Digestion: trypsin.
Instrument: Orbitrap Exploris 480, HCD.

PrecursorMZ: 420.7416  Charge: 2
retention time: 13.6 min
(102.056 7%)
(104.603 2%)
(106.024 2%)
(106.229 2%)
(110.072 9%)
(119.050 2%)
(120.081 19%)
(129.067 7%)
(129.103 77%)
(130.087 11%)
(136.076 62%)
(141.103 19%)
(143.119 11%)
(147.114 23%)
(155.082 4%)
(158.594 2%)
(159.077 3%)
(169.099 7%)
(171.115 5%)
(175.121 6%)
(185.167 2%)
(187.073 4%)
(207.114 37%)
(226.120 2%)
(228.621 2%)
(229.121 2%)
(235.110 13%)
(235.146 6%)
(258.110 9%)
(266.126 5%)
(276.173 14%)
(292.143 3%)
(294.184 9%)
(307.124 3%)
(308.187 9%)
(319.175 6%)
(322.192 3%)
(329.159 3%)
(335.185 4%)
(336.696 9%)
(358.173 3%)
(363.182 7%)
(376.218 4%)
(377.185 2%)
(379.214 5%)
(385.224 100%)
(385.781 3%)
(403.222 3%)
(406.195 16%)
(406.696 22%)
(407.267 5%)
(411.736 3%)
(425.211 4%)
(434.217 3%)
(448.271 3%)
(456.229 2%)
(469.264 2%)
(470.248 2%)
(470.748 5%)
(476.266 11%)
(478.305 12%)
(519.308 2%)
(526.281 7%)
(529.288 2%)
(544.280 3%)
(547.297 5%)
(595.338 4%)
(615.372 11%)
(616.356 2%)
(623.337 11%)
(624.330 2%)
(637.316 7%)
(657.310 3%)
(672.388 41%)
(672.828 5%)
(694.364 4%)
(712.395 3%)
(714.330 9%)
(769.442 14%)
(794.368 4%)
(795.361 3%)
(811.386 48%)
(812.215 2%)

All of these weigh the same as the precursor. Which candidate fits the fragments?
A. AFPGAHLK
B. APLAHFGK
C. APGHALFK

C.

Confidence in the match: confident
Peak assignments:
m/z 110.072: H immonium
m/z 120.081: F immonium
m/z 129.103: y1-18
m/z 130.087: y1-17
m/z 141.103: a2
m/z 147.114: y1
m/z 169.099: b2
m/z 226.120: b3
m/z 266.126: int. GHA
m/z 276.173: y2-18
m/z 292.143: int. PGH
m/z 294.184: y2
m/z 308.187: y5(2+)
m/z 322.192: int. HAL
m/z 335.185: a4
m/z 336.696: y6(2+)
m/z 363.182: b4
m/z 379.214: int. GHAL
m/z 385.224: y7(2+)
m/z 407.267: y3
m/z 411.736: prec-18(2+)
m/z 434.217: b5
m/z 476.266: int. PGHAL
m/z 478.305: y4
m/z 519.308: a6
m/z 529.288: b6-18
m/z 547.297: b6
m/z 615.372: y5
m/z 623.337: int. PGHALF
m/z 672.388: y6
m/z 694.364: b7
m/z 769.442: y7
Apparently also in the isolation window: AYVAGEFKPGGGSHSGR/4 at m/z 419.96, with y1 175.121, b2 235.110, y3 319.175, y7 657.310, y8 714.330, y9 811.386